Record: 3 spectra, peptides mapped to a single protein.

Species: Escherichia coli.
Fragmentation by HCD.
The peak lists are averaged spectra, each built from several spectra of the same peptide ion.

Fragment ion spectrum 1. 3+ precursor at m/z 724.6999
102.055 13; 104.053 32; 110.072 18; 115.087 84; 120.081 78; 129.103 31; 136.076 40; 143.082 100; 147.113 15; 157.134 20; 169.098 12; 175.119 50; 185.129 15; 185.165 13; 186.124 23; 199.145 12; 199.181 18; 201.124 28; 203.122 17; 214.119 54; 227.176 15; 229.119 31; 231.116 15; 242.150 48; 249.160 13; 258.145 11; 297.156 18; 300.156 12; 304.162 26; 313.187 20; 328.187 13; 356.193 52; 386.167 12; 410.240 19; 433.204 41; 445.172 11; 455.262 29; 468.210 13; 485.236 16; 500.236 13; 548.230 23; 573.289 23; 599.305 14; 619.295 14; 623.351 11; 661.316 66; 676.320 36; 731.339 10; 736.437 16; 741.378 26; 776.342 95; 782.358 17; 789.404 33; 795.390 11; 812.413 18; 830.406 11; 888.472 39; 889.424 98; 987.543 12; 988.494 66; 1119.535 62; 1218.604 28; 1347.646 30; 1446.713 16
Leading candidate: (+43.01)-VVNVGDVVEVMVLDIDEER (prob. 99%)
Annotated peaks: 175.119: y1, 304.162: y2, 433.204: y3, 548.230: y4, 661.316: y5, 776.342: y6, 889.424: y7, 988.494: y8, 1119.535: y9, 1218.604: y10, 1347.646: y11, 1446.713: y12, 143.082: b1, 242.150: b2, 356.193: b3, 455.262: b4, 115.087: a1, 186.124: int VN-CO, 199.145: int VV, 201.124: int VE-CO, 203.122: int VM-CO, 214.119: int VN, 229.119: int VE, 231.116: int VM, 313.187: int VNV, 328.187: int VVE, 386.167: int NVGD, 102.055: imm. E, 104.053: imm. M

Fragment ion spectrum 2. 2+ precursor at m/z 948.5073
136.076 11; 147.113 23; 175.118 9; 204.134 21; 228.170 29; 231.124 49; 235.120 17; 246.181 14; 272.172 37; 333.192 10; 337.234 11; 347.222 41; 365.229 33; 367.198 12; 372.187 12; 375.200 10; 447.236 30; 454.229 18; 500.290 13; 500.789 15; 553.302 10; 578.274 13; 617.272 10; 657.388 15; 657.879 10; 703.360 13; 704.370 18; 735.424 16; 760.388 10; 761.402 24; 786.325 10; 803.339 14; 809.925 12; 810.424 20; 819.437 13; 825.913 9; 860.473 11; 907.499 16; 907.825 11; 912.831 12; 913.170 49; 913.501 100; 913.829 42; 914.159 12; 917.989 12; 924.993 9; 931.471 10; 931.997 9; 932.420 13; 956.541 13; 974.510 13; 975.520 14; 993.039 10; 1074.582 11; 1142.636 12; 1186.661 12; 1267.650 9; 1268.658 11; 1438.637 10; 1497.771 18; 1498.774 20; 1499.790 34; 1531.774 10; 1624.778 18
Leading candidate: VKHPSE(+31.99)IVNVGDEITVK (prob. 99%)
Annotated peaks: 147.113: y1, 246.181: y2, 347.222: y3, 704.370: y6, 761.402: y7, 860.473: y8, 974.510: y9, 1186.661: y11, 1531.774: y14, 228.170: b2, 365.229: b3, 825.913: b15 2+, 337.234: a3, 975.520: y9 iso1

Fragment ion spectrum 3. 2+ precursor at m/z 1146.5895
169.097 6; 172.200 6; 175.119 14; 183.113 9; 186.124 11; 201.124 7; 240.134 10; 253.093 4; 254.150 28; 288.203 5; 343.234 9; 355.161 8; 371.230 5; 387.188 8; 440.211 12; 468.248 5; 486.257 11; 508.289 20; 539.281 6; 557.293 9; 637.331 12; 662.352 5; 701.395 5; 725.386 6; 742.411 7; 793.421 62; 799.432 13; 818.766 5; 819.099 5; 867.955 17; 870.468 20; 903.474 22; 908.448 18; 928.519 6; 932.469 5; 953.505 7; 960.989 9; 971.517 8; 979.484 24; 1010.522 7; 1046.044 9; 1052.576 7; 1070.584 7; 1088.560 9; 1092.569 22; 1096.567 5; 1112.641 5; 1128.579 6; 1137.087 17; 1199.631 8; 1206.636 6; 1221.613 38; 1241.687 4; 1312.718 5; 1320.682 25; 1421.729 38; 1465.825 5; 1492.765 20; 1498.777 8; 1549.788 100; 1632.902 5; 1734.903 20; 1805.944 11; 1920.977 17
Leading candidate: VTAVDAK(+58.01)GATVELADGVEGYLR (prob. 99%)
Annotated peaks: 175.119: y1, 288.203: y2, 508.289: y4, 637.331: y5, 793.421: y7, 908.448: y8, 979.484: y9, 1092.569: y10, 1221.613: y11, 1320.682: y12, 1421.729: y13, 1492.765: y14, 1549.788: y15, 201.124: b2, 371.230: b4, 486.257: b5, 557.293: b6, 183.113: b2-H2O, 254.150: b3-H2O, 468.248: b5-H2O, 539.281: b6-H2O, 725.386: b7-H2O, 343.234: a4, 387.188: int TAVD

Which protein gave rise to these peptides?
Small ribosomal subunit protein bS1 (rpsA, P0AG67).

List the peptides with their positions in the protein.
VKHPSEIVNVGDEITVK (228-244), VVNVGDVVEVMVLDIDEER (321-339), VTAVDAKGATVELADGVEGYLR (458-479).

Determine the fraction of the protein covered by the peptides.
Covered residues: 58/557 (10%).